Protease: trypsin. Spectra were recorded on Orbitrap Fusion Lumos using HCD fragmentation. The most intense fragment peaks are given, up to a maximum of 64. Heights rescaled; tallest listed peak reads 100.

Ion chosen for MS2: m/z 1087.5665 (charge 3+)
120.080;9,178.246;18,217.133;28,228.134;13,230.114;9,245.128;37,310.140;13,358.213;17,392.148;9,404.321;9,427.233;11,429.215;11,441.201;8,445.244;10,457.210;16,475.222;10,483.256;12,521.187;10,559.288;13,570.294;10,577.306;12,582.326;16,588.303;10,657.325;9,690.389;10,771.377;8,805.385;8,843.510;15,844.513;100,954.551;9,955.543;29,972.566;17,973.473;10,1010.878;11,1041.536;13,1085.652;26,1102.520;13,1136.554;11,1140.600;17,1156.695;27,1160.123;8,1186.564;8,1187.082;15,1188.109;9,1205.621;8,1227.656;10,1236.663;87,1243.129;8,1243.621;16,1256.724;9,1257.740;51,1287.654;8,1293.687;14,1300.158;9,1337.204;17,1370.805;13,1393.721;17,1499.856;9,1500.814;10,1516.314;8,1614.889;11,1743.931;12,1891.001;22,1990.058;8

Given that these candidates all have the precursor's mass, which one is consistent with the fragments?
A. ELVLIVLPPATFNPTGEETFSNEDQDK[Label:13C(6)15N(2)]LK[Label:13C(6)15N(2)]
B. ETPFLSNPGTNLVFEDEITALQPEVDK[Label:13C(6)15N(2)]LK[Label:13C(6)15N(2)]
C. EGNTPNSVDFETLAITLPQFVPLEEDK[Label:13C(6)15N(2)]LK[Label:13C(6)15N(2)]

ETPFLSNPGTNLVFEDEITALQPEVDK[Label:13C(6)15N(2)]LK[Label:13C(6)15N(2)], candidate B.

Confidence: near certain
Ions assigned: [(404.32, "y3"), (844.51, "y7"), (972.57, "y8"), (1085.65, "y9"), (1156.70, "y10"), (1257.74, "y11"), (1370.81, "y12"), (1499.86, "y13"), (1614.89, "y14"), (1743.93, "y15"), (1891.00, "y16"), (1990.06, "y17"), (1236.66, "y22^2+"), (1293.69, "y23^2+"), (1337.20, "y24^2+"), (1393.72, "y25^2+"), (475.22, "b4"), (588.30, "b5"), (954.55, "y8-H2O"), (955.54, "y8-NH3"), (1227.66, "y22-H2O^2+"), (310.14, "b3-H2O"), (457.21, "b4-H2O"), (570.29, "b5-H2O"), (657.33, "b6-H2O"), (771.38, "b7-H2O"), (217.13, "int(PF-CO)"), (228.13, "int(NL)"), (245.13, "int(PF)"), (358.21, "int(PFL)"), (392.15, "int(FED)"), (441.20, "int(PEVD)"), (445.24, "int(PFLS)"), (483.26, "int(PGTNL)"), (521.19, "int(FEDE)"), (559.29, "int(PFLSN)"), (577.31, "int(PEVDK[Label:13C(6)15N(2)])"), (582.33, "int(PGTNLV)"), (690.39, "int(PEVDK[Label:13C(6)15N(2)]L)"), (120.08, "immonium F")]